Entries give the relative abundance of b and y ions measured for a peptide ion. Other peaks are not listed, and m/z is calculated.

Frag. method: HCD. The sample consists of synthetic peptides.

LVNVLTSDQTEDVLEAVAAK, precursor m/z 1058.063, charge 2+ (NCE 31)
147.11: 6 y1
213.16: 21 b2
218.15: 8 y2
289.19: 25 y3
327.20: 100 b3
388.26: 8 y4
426.27: 47 b4
459.29: 13 y5
539.36: 14 b5
588.34: 14 y6
640.40: 6 b6
701.42: 13 y7
800.49: 5 y8
915.51: 7 y9
970.52: 2 b9
1044.56: 8 y10
1145.60: 16 y11
1273.66: 11 y12
1388.69: 18 y13
1475.72: 29 y14
1576.77: 45 y15
1689.85: 18 y16
1788.92: 3 y17

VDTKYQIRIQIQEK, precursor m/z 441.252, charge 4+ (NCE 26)
147.11: 2 y1
215.10: 3 b2
259.15: 1 y4++
276.16: 1 y2
373.22: 1 b9+++
404.21: 1 y3
415.90: 1 b10+++
440.25: 1 y10+++
444.25: 1 b4
457.77: 1 y7++
482.95: 6 y11+++
496.28: 1 b12+++
514.32: 2 y8++
516.64: 42 y12+++
517.30: 10 y4
539.30: 1 b13+++
554.98: 100 y13+++
578.35: 4 y9++
623.35: 1 b10++
645.36: 1 y5
659.88: 17 y10++
679.89: 1 b11++
723.92: 4 y11++
743.92: 1 b12++
758.44: 1 y6
774.45: 1 y12++

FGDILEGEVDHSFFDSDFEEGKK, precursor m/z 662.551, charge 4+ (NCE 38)
147.11: 41 y1
205.10: 36 b2
275.21: 9 y2
320.12: 100 b3
332.23: 25 y3
352.16: 6 y9+++
433.21: 14 b4
461.27: 30 y4
470.22: 8 y8++
590.31: 23 y5
737.38: 31 y6
852.41: 9 y7
939.44: 27 y8
986.93: 12 y17++
1051.45: 9 y18++
1054.47: 9 y9
1201.54: 10 y10
1348.61: 9 y11
1435.64: 10 y12

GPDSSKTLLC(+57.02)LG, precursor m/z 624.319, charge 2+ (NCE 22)
155.08: 4 b2
189.12: 44 y2
270.11: 9 b3
349.15: 47 y3
357.14: 7 b4
444.17: 7 b5
450.25: 3 b9++
462.24: 12 y4
530.26: 100 b10++
572.27: 9 b6
575.32: 2 y5
586.80: 93 b11++
595.81: 4 y11++
673.32: 5 b7
676.37: 3 y6
786.40: 19 b8
804.46: 6 y7
891.50: 8 y8
899.48: 60 b9
978.53: 7 y9
1059.51: 70 b10
1093.56: 7 y10

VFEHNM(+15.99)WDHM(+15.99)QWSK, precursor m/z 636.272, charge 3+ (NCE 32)
147.11: 60 y1
234.14: 75 y2
247.14: 100 b2
376.19: 9 b3
416.69: 37 y6++
420.22: 43 y3
474.21: 8 y7++
513.25: 19 b4
548.28: 17 y4
567.25: 13 y8++
606.75: 24 b9++
627.29: 20 b5
640.76: 10 y9++
680.27: 20 b10++
695.32: 33 y5
697.78: 34 y10++
744.30: 27 b11++
766.31: 65 y11++
774.32: 18 b6
830.84: 43 y12++
832.38: 42 y6
880.85: 4 b13++
904.37: 29 y13++
947.40: 17 y7
1075.43: 16 b8
1133.48: 13 y8
1280.52: 5 y9
1394.56: 7 y10

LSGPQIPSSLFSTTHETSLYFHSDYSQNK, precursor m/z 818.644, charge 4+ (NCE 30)
147.11: 12 y1
201.12: 11 b2
261.16: 12 y2
476.25: 6 y4
483.26: 25 b5
489.72: 12 y8++
563.25: 3 y9++
596.34: 6 b6
639.31: 5 y5
644.78: 5 y10++
754.34: 22 y6
795.37: 10 y13++
831.38: 4 y21+++
841.37: 32 y7
859.89: 9 y14++
860.39: 12 y22+++
892.75: 100 y23+++
928.42: 11 y15++
930.44: 17 y24+++
978.43: 22 y8
978.94: 4 y16++
1072.98: 25 y18++
1125.50: 14 y9
1146.51: 22 y19++
1246.57: 10 y21++
1290.09: 10 y22++
1338.61: 22 y23++

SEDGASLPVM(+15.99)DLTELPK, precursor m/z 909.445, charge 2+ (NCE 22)
147.11: 1 y1
217.08: 1 b2
244.17: 12 y2
332.11: 1 b3
357.25: 5 y3
389.13: 1 b4
460.17: 10 b5
486.29: 2 y4
547.20: 8 b6
579.81: 4 y10++
587.34: 2 y5
636.35: 3 y11++
660.28: 24 b7
679.87: 1 y12++
700.42: 1 y6
715.38: 1 y13++
743.89: 4 y14++
801.41: 7 y15++
815.45: 2 y7
856.40: 1 b9
962.49: 3 y8
1003.44: 1 b10
1061.55: 1 y9
1158.61: 100 y10
1231.55: 1 b12
1271.69: 11 y11
1358.72: 18 y12
1429.76: 1 y13
1461.64: 2 b14
1486.78: 1 y14
1574.73: 3 b15

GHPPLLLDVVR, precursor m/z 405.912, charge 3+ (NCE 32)
175.12: 27 y1
195.09: 13 b2
274.19: 14 y2
292.14: 10 b3
301.19: 1 y5++
373.26: 44 y3
389.19: 6 b4
414.27: 2 y7++
488.28: 100 y4
502.28: 43 b5
511.32: 1 y9++
601.37: 50 y5
615.36: 40 b6
714.45: 8 y6
728.45: 2 b7
827.53: 1 y7
924.59: 2 y8

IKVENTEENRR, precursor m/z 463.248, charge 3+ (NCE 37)
175.12: 14 y1
223.14: 5 y3++
242.19: 3 b2
287.66: 5 y4++
331.22: 1 y2
341.25: 2 b3
352.18: 1 y5++
402.70: 3 y6++
445.26: 3 y3
459.72: 20 y7++
524.24: 34 y8++
573.78: 100 y9++
607.31: 1 b10++
637.83: 29 y10++
703.35: 1 y5
804.40: 1 y6
918.44: 1 y7
1047.48: 1 y8

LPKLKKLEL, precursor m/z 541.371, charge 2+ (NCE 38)
132.10: 47 y1
211.14: 36 b2
339.24: 28 b3
354.76: 11 b6++
436.30: 23 y7++
452.32: 10 b4
475.82: 16 b8++
484.83: 100 y8++
502.32: 32 y4
630.42: 42 y5
708.51: 24 b6
743.50: 60 y6
871.60: 39 y7
968.65: 16 y8

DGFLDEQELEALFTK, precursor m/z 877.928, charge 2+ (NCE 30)
147.11: 9 y1
173.06: 5 b2
248.16: 22 y2
320.12: 100 b3
395.23: 37 y3
433.21: 9 b4
508.31: 22 y4
548.24: 8 b5
579.35: 26 y5
677.28: 5 b6
708.39: 27 y6
718.37: 4 y12++
805.34: 4 b7
821.48: 25 y7
934.38: 8 b8
950.52: 30 y8
1047.46: 4 b9
1078.58: 31 y9
1176.51: 3 b10
1207.62: 31 y10
1322.65: 80 y11
1435.73: 21 y12